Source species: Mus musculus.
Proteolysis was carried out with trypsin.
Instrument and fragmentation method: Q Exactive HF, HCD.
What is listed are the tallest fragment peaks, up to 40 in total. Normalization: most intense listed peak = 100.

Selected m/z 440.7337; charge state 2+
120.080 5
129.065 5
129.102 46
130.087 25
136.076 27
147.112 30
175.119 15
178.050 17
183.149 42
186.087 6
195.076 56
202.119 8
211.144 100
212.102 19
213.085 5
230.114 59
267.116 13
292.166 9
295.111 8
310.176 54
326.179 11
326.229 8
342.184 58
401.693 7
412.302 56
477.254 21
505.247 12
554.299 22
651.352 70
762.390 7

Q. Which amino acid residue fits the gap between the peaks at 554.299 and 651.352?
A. The residue matching the gap of 97.053 is proline (P), residue mass 97.053.

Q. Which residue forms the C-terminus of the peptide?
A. Residue: lysine (K).

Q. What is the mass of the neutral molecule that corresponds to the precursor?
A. By the relation M = (m/z − 1.00728) × 2, M is 879.453 Da.

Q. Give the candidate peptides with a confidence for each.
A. TQPLMYK - 0.95

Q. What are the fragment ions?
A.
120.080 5 [?]
129.065 5 [?]
129.102 46 [y1-18]
130.087 25 [y1-17]
136.076 27 [immonium Y]
147.112 30 [y1]
175.119 15 [?]
178.050 17 [?]
183.149 42 [int. PL-28]
186.087 6 [?]
195.076 56 [?]
202.119 8 [a2]
211.144 100 [int. PL]
212.102 19 [b2-18]
213.085 5 [b2-17]
230.114 59 [b2]
267.116 13 [int. MY-28]
292.166 9 [y2-18]
295.111 8 [int. MY]
310.176 54 [y2]
326.179 11 [y5^2]
326.229 8 [?]
342.184 58 [int. PLM]
401.693 7 [?]
412.302 56 [?]
477.254 21 [?]
505.247 12 [int. PLMY]
554.299 22 [y4]
651.352 70 [y5]
762.390 7 [y6-17]

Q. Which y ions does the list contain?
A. y1, y2, y4 and y5.

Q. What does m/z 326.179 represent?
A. It is y5^2 at m/z 326.179: the last 5 residues (PLMYK), charge 2+.

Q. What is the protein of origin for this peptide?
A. 2-oxoglutarate dehydrogenase complex component E1 (Ogdh, Q60597), residues 522 to 528; the same sequence is also encoded elsewhere (other genes: 1).

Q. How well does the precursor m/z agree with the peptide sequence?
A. By calculation the m/z is 440.7335, which means an error of +0.5 ppm.